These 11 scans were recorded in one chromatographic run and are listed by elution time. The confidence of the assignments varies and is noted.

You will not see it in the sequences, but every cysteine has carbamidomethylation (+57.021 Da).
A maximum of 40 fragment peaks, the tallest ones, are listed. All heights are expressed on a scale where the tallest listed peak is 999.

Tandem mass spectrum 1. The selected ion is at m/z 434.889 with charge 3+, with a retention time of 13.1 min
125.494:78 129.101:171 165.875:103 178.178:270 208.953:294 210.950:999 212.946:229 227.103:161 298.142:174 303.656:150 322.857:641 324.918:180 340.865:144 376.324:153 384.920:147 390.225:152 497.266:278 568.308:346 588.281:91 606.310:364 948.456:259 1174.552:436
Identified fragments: 1174.552 -> y11+, 606.310 -> y5+, 568.308 -> b6+, 497.266 -> b5+, 948.456 -> y9+, 129.101 -> y1-H2O+, 390.225 -> y3+, 303.656 -> y5++
Candidate: KPEAAAESEKDK
Probability: 90%
Bond coverage: 6 of 11

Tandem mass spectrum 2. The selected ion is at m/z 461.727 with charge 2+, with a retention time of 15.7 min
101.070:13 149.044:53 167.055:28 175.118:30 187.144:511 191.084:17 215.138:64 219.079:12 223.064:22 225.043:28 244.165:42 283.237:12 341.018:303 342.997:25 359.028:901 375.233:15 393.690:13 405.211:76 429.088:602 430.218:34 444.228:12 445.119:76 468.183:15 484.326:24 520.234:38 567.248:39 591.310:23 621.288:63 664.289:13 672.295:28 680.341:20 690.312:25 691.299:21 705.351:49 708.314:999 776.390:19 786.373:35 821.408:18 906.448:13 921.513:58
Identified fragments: 708.314 -> y6+, 187.144 -> a2+, 405.211 -> y3+, 215.138 -> b2+, 621.288 -> y5+, 520.234 -> y4+, 175.118 -> y1+
Candidate: TISTDTER
Probability: 99%
Bond coverage: 5 of 7
Likely also present: M(+15.99)ANTDLSR, 2+, precursor 462.22. Ions: 219.079 -> b2+, 375.233 -> y3+, 591.310 -> y5+, 705.351 -> y6+, 776.390 -> y7+

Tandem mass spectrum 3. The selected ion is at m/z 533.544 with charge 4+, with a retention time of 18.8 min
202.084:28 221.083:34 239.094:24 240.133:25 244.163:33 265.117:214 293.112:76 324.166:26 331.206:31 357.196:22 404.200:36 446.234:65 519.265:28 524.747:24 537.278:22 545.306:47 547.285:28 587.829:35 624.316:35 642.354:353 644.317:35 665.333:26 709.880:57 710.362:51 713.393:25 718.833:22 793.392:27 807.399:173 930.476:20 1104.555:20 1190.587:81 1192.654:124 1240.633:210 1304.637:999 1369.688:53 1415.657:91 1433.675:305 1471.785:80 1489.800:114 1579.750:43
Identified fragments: 642.354 -> y6+, 1192.654 -> b12+, 1489.800 -> b15+, 1471.785 -> b15-H2O+, 446.234 -> y4+, 709.880 -> b14++, 545.306 -> y5+, 587.829 -> b12-H2O++, 331.206 -> y3+, 713.393 -> y7+, 240.133 -> b2-H2O+, 357.196 -> y7++
Candidate: EKKPAAEKPAAAPEAPVDVGR
Probability: 90%
Bond coverage: 6 of 20
Likely also present: YEGGPYGQRPM(+15.99)TPK, 3+, precursor 532.92. Ions: 244.163 -> y2+, 293.112 -> b2+, 930.476 -> y8+, 1190.587 -> y10+, 1304.637 -> y12+, 1433.675 -> y13+

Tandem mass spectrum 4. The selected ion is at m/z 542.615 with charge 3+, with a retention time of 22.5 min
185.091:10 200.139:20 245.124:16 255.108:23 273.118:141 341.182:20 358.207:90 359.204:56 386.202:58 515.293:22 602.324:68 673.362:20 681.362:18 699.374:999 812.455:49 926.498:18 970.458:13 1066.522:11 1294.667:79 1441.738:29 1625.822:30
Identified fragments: 1294.667 -> y13+, 1625.822 -> precursor+, 1441.738 -> y14+, 970.458 -> y10+, 185.091 -> b2+
Candidate: SPFPVKVEGHAGDASK
Probability: 60%

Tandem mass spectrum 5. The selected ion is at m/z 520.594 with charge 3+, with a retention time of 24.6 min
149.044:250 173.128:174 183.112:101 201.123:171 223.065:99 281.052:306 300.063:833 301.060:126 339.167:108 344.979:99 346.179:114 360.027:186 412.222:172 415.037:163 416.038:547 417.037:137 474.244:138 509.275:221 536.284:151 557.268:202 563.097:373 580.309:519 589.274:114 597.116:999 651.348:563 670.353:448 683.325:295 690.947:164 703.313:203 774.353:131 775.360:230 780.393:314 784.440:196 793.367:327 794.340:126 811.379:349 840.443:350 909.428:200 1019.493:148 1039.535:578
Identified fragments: 651.348 -> b7+, 580.309 -> b6+, 780.393 -> b8+, 509.275 -> b5+, 909.428 -> b9+, 412.222 -> b4+
Candidate: KDPAPAAEEAAGGFTK
Probability: 90%
Bond coverage: 6 of 15

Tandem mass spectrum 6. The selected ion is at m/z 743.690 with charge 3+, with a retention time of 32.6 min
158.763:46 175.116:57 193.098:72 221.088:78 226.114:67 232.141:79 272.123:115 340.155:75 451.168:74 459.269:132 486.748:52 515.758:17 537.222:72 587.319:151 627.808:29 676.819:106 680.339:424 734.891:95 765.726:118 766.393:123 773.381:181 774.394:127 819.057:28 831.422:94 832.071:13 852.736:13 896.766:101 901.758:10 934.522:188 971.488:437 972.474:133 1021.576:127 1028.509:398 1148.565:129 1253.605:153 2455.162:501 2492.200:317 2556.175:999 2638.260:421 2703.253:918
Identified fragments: 971.488 -> y10+, 1028.509 -> y11+, 773.381 -> y8+, 1253.605 -> y13+, 587.319 -> y6+, 459.269 -> y5+, 232.141 -> y2+, 221.088 -> b2+, 340.155 -> GPQG internal, 193.098 -> a2+, 175.116 -> y1+
Candidate: GYVGLQGDEGPQGPTGEQGAVGR
Probability: 90%
Bond coverage: 9 of 22

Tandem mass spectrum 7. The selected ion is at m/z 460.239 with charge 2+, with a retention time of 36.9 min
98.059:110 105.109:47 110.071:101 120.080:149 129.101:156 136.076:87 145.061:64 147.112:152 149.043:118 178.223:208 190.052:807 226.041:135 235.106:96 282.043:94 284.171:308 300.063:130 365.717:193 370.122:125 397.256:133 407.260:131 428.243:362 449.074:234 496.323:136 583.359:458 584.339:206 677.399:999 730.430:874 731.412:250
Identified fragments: 730.430 -> y6+, 190.052 -> b1+, 583.359 -> y5+, 428.243 -> precursor-CH4SO++, 284.171 -> y2+, 365.717 -> y6++, 129.101 -> y1-H2O+, 147.112 -> y1+, 120.080 -> Imm-F, 496.323 -> y4+, 397.256 -> y3+, 110.071 -> Imm-H, 235.106 -> FS internal
Candidate: (+42.01)-M(+15.99)FSVLHK
Probability: 99%
Bond coverage: 6 of 6

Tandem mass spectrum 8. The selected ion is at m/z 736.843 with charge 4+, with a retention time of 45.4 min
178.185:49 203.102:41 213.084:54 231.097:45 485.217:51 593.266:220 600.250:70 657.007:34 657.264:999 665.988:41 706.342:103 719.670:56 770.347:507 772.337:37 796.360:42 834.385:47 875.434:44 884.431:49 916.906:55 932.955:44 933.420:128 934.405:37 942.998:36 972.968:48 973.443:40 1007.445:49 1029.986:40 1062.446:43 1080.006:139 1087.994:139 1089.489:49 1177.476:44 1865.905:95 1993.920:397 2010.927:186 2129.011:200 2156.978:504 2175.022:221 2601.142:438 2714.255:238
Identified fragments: 657.264 -> y5+, 770.347 -> y6+, 2156.978 -> y18+, 2601.142 -> y22+, 1993.920 -> b18-H2O+, 2714.255 -> y23+, 2175.022 -> b19+, 593.266 -> y5-CH4SO+, 1087.994 -> b19++, 933.420 -> y7+, 1865.905 -> b17-NH3+, 600.250 -> y4+, 719.670 -> y18+++, 213.084 -> b2-H2O+, 485.217 -> y3+, 884.431 -> b16++, 231.097 -> b2+, 1177.476 -> y9+, 932.955 -> b17-H2O++, 875.434 -> b16-H2O++, 1062.446 -> y8+, 203.102 -> a2+
Candidate: ETITDLDKDHDGKISVDEYIGDM(+15.99)YR
Probability: 90%
Bond coverage: 10 of 24

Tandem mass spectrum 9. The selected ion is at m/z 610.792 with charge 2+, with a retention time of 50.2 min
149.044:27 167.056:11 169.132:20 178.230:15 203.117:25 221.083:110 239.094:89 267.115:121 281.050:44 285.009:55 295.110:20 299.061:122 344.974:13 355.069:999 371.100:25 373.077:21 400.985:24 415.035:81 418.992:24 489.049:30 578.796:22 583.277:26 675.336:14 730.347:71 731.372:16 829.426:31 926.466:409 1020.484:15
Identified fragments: 926.466 -> y8+, 267.115 -> a2+, 730.347 -> y6+, 829.426 -> y7+, 583.277 -> y5+, 295.110 -> b2+
Candidate: M(+15.99)FPVFGSTYR
Probability: 90%
Bond coverage: 4 of 9

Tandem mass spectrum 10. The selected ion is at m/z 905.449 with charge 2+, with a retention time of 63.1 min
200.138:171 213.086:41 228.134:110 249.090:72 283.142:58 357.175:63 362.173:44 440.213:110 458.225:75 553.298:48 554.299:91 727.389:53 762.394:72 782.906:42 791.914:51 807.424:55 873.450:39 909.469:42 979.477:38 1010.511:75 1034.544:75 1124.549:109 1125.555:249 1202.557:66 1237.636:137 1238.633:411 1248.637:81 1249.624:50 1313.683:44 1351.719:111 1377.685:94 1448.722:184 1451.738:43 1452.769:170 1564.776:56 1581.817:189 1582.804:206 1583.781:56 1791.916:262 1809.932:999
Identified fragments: 1448.722 -> y13+, 200.138 -> y2-H2O+, 1377.685 -> y12+, 1248.637 -> y11+, 1034.544 -> y9+, 249.090 -> b2+, 807.424 -> y7+, 1313.683 -> y12-CH4SO+, 362.173 -> b3+, 873.450 -> precursor-CH4SO++
Candidate: M(+15.99)TLAEDVNLSELIM(+15.99)AK
Probability: 90%
Bond coverage: 6 of 15

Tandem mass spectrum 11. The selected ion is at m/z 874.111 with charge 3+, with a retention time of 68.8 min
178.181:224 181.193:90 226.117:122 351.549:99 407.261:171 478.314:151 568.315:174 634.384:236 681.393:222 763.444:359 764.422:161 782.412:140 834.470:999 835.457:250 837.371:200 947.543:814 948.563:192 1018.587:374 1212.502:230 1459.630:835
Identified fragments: 834.470 -> y8+, 947.543 -> y9+, 1018.587 -> y10+, 763.444 -> y7+, 634.384 -> y6+, 681.393 -> b6+, 568.315 -> b5+, 407.261 -> y3+, 764.422 -> b7-H2O+, 226.117 -> PQ internal
Candidate: LTPQQLTGEDEFDQAIAEGVAFIK
Probability: 90%
Bond coverage: 8 of 23

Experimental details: The sample originates from Drosophila melanogaster. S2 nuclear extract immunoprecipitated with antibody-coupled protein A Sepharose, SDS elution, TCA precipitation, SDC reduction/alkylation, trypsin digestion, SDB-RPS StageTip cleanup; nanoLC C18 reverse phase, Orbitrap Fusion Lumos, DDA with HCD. Experimental condition: strain: S2 cells; material: nuclear extract; extract: immunoprecipitation eluate. Digest: trypsin. Instrument | Orbitrap Fusion Lumos.